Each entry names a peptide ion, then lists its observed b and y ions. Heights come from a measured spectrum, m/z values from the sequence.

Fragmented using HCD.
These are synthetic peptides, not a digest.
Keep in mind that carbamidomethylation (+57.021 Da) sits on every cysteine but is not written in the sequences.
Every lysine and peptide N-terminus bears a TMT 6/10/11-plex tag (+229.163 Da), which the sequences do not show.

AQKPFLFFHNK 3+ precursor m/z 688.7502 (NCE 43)
301.2073 37 b1
314.1924 22 y3++
376.2757 50 y1
387.7266 3 y4++
393.7655 38 b3++
429.2659 40 b2
442.2919 6 b4++
490.3187 100 y2
515.8261 71 b5++
517.8029 1 y6++
572.3682 48 b6++
627.3776 51 y3
639.8635 2 y8++
645.9023 27 b7++
719.4366 6 b8++
774.4460 25 y4
786.5238 20 b3
787.9660 1 b9++
921.5144 14 y5
1030.6450 7 b5
1034.5985 5 y6
1143.7290 8 b6
1181.6669 2 y7
1278.7196 11 y8
1290.7975 5 b7
1437.8658 2 b8

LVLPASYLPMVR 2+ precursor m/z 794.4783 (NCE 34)
175.1190 29 y1
274.1874 1 y2
343.2543 78 b1
442.3227 100 b2
502.2806 13 y4
517.2786 3 y9++
555.4067 95 b3
615.3647 4 y5
723.4966 5 b5
778.4280 4 y6
810.5287 9 b6
865.4600 4 y7
936.4971 4 y8
973.5920 12 b7
1033.5499 79 y9
1086.6760 13 b8
1146.6340 24 y10
1245.7024 19 y11
1413.8378 3 b11

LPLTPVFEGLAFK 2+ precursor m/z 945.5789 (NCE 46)
343.2543 100 b1
376.2757 39 y1
440.3070 22 b2
523.3442 30 y2
553.3911 20 b3
594.3813 23 y3
654.4388 11 b4
707.4653 5 y4
764.4868 13 y5
850.5599 2 b6
893.5294 4 y6
1040.5978 5 y7
1236.7190 3 y9

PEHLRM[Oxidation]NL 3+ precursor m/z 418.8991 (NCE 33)
132.1019 12 y1
246.1448 1 y2
297.1659 39 b3++
327.2230 1 b1
353.7079 4 b4++
400.2158 4 y6++
431.7585 15 b5++
456.2656 100 b2
505.2762 5 b6++
549.2814 12 y4
562.2976 23 b7++
593.3245 21 b3
662.3654 11 y5
706.4086 3 b4

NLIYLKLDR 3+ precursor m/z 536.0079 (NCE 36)
175.1190 84 y1
290.1459 3 y2
344.2131 17 b1
380.7476 2 y4++
403.2299 2 y3
437.2896 3 y5++
457.2972 31 b2
518.8213 6 y6++
570.3813 27 b3
575.3633 9 y7++
602.3969 30 b6++
631.9053 12 y8++
658.9390 7 b7++
716.4524 100 b8++
733.4446 16 b4
760.4879 3 y4
846.5287 5 b5
873.5719 3 y5
1036.6353 7 y6
1149.7194 3 y7
1262.8033 1 y8

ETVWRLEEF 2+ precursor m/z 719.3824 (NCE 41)
166.0863 23 y1
359.2128 31 b1
451.2583 19 b5++
460.2605 51 b2
559.3289 100 b3
572.3217 21 b7++
636.8429 9 b8++
693.3566 10 y5
745.4082 33 b4
879.4359 14 y6
978.5043 11 y7
1079.5520 34 y8

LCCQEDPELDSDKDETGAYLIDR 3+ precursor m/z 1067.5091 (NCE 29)
175.1190 27 y1
343.2543 14 b1
503.2849 5 b2
755.4092 41 y11++
856.4387 41 y13++
908.4836 9 y8
920.4167 9 b5
970.4941 9 y15++
1035.4437 91 b6
1037.5262 23 y9
1082.5006 14 b14++
1083.5419 100 y17++
1147.0219 5 b15++
1152.5531 5 y10
1261.5391 9 b8
1343.1067 5 b19++
1429.6365 5 y22++
1489.6500 14 b10
1513.7042 14 b22++
1691.7090 5 b12

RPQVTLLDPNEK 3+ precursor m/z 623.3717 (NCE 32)
355.7292 1 b4++
358.7107 20 y4++
376.2757 9 y1
386.2713 2 b1
406.2530 5 b5++
416.2241 3 y5++
462.7950 11 b6++
505.3183 8 y2
519.3371 12 b7++
576.8505 100 b8++
619.3613 7 y3
625.3770 1 b9++
682.3984 2 b10++
716.4140 53 y4
746.9197 1 b11++
811.4988 2 b5
831.4410 9 y5
924.5828 4 b6
944.5250 3 y6
1037.6669 3 b7
1152.6938 13 b8

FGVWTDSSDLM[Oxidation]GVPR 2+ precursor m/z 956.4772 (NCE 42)
175.1190 32 y1
272.1717 58 y2
371.2401 7 y3
377.2386 52 b1
428.2616 30 y4
434.2601 100 b2
533.3285 66 b3
688.3810 2 y6
719.4078 20 b4
820.4555 8 b5
935.4824 21 b6
1022.5145 4 b7
1109.5465 2 b8
1224.5735 19 b9
1337.6575 2 b10

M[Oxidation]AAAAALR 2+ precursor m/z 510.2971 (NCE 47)
175.1190 100 y1
288.2030 5 y2
359.2401 5 y3
377.2056 3 b1
430.2773 7 y4
501.3144 9 y5
519.2798 5 b3
572.3515 13 y6
590.3170 9 b4
643.3886 41 y7
661.3541 8 b5
732.3912 3 b6

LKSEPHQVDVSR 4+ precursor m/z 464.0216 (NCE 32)
175.1190 5 y1
262.1510 5 y2
350.7597 3 b2++
361.2194 14 y3
384.2377 8 b6+++
394.2757 7 b3++
420.7198 10 y7++
426.9239 18 b7+++
458.7970 100 b4++
459.9467 2 b8+++
469.2462 21 y8++
476.2463 21 y4
498.2890 7 b9+++
507.3234 30 b5++
560.3224 2 b11+++
575.3148 27 y5
575.8528 33 b6++
639.8821 1 b7++
703.3734 24 y6
840.4323 2 y7
916.5868 1 b4

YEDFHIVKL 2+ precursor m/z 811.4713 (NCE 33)
393.2336 21 b1
461.2188 5 b5++
489.3598 52 y2
517.7609 3 b6++
522.2761 24 b2
588.4282 62 y3
615.3582 2 y8++
637.3031 100 b3
701.5123 33 y4
745.9240 90 b8++
784.3715 29 b4
838.5712 28 y5
921.4304 49 b5
985.6396 47 y6
1034.5144 32 b6
1100.6665 16 y7
1133.5829 29 b7
1229.7091 12 y8

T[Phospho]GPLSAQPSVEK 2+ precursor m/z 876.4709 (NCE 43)
376.2757 77 y1
411.1842 17 b1
468.2057 5 b2
505.3183 42 y2
604.3867 20 y3
678.3425 3 b4
691.4188 16 y4
788.4716 100 y5
916.5301 7 y6
987.5672 7 y7
1074.5992 7 y8